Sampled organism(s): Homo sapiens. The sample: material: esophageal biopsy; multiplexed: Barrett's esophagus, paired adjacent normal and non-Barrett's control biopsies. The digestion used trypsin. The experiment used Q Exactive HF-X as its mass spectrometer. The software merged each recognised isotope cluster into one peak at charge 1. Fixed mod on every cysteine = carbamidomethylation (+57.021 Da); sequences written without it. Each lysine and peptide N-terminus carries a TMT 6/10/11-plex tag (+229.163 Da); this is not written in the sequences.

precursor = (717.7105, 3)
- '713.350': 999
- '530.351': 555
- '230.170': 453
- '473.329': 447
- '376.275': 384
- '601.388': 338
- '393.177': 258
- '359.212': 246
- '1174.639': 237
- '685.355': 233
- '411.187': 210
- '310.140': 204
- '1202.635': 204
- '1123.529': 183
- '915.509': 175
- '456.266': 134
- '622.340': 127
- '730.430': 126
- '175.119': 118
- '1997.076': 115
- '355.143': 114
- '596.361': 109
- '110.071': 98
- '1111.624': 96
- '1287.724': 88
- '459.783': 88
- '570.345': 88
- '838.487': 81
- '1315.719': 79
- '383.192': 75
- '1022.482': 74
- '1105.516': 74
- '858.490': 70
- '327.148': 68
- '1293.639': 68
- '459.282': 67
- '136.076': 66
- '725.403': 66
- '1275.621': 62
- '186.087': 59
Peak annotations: y1 376.275, y2 473.329, y3 530.351, y4 601.388, y5 730.430, y7 858.490, y8 915.509, b1 359.212, b2 456.266, b4 713.350, b7 1022.482, b8 1123.529, b10 1293.639, y10-H2O 1111.624, b8-H2O 1105.516, b10-H2O 1275.621, a4 685.355, int. GGA 186.087, int. PPD 310.140, int. PPC 355.143, int. PPDT 411.187, whole tag 230.170
Candidates:
* EPPCPPDTLGGAEAGPK (confidence 0.99)
Modifications: only the fixed ones | Chemical formula: C88[13C]8H153N21[15N]2O30S | Error: +0.6 ppm | Bonds covered: 12 of 16 | Protein: Protein FAM83A (FAM83A, Q86UY5) | Protein positions: 77-93